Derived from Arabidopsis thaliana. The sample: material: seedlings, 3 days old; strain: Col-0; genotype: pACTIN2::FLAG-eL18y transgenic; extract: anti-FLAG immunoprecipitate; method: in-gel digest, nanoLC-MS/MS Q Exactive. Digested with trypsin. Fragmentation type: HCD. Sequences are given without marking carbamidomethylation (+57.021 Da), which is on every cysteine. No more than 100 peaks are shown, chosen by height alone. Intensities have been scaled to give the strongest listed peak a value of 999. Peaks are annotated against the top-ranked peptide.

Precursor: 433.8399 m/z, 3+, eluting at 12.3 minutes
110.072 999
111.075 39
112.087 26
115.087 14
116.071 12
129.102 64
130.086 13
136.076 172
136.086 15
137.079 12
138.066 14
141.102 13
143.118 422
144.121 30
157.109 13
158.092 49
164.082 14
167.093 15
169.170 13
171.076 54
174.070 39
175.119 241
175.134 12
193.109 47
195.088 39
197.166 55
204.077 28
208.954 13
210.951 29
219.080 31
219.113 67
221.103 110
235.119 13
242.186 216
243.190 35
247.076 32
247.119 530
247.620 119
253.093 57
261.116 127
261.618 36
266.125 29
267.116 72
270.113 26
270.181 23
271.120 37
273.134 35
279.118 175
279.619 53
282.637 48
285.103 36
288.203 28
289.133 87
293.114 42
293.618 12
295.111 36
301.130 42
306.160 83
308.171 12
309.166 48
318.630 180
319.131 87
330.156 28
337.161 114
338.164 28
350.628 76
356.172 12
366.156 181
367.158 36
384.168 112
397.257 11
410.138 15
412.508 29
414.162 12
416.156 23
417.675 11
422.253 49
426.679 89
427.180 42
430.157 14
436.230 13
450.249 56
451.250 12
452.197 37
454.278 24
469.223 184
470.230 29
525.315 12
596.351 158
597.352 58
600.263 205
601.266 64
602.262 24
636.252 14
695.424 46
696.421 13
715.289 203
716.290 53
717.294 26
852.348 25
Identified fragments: 175.119: y1, 306.160: y2, 469.223: y3, 235.119: y3++, 600.263: y4, 715.289: y5, 852.348: y6, 426.679: y6++, 285.103: b2, 293.114: b4++, 350.628: b5++, 416.156: b6++, 157.109: y1-H2O, 158.092: y1-NH3, 289.133: y2-NH3, 452.197: y3-NH3, 417.675: y6-H2O++, 221.103: b2-CH4SO, 384.168: b3-CH4SO, 430.157: b3-H2O, 636.252: b5-CH4SO, 412.508: parent-CH4SO+++, 219.080: internal DM-CO, 247.076: internal DM, 253.093: internal HD, 267.116: internal MY-CO, 273.134: internal YH-CO, 295.111: internal MY, 301.130: internal YH, 410.138: internal DMY, 110.072: H immonium, 112.087: R-NH3 immonium, 136.076: Y immonium, 111.075: H immonium isotope, 137.079: Y immonium isotope, 293.618: b4++ isotope, 427.180: y6++ isotope, 470.230: y3 isotope, 601.266: y4 isotope, 716.290: y5 isotope, 717.294: y5 2nd isotope
Proposed peptide: HM[Oxidation]YHDMYMR - 99%
Modified residues: oxidation on M2 | Elemental formula: C55H78N16O15S3 | Precursor error: -1.2 ppm | Backbone bonds with an ion: 7 of 8 | Measured neutral mass: 1298.498 Da